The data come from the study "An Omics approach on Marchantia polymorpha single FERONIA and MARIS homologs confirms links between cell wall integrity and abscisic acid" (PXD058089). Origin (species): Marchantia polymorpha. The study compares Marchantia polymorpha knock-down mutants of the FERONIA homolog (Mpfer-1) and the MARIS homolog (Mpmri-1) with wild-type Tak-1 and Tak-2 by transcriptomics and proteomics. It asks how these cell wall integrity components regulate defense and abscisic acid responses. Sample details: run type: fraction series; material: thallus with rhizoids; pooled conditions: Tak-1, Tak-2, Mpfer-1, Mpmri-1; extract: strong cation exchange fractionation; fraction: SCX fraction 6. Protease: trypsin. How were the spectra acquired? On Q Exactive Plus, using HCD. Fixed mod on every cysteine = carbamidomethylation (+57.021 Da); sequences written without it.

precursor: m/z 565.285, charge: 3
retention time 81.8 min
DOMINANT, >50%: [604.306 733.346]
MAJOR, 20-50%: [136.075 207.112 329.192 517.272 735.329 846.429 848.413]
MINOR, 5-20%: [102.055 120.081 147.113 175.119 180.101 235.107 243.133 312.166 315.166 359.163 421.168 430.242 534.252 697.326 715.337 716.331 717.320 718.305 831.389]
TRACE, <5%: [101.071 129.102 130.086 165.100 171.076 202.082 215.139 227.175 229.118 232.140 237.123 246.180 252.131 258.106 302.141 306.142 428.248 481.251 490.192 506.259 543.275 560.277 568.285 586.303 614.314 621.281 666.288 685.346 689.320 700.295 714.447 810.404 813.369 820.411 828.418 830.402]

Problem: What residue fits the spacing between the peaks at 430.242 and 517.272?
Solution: The interval measures 87.030 and matches serine (S), residue mass 87.032.

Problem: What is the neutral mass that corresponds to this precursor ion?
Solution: Subtract 1.00728 from the m/z and multiply the result by 3: 1692.833 Da.

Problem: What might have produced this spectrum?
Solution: {"YAADLSNLIESSTPGR": "firm, 99%"}

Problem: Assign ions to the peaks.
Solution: y1 175.119, y2 232.140, y3 329.192, y3^2 165.100, y4 430.242, y5 517.272, y6 604.306, y7 733.346, y8 846.429, b2 235.107, b3 306.142, b4 421.168, b5 534.252, b6 621.281, b7 735.329, b8 848.413, y3-NH3 312.166, y7-H2O 715.337, y8-H2O 828.418, b7-H2O 717.320, b7-NH3 718.305, b8-H2O 830.402, b8-NH3 831.389, a2 207.112, a5 506.259, int. SN 202.082, int. IE-CO 215.139, int. LI 227.175, int. DL 229.118, int. IE 243.133, int. AAD 258.106, int. LSN 315.166, int. LSNL 428.248, imm(E) 102.055, imm(Y) 136.075

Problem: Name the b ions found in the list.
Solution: b2, b3, b4, b5, b6, b7 and b8.

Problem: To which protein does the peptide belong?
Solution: alanine--glyoxylate transaminase (AXG93_3337s1000, A0A176W3M4), residues 245 to 260.

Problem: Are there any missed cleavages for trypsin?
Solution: Zero missed sites.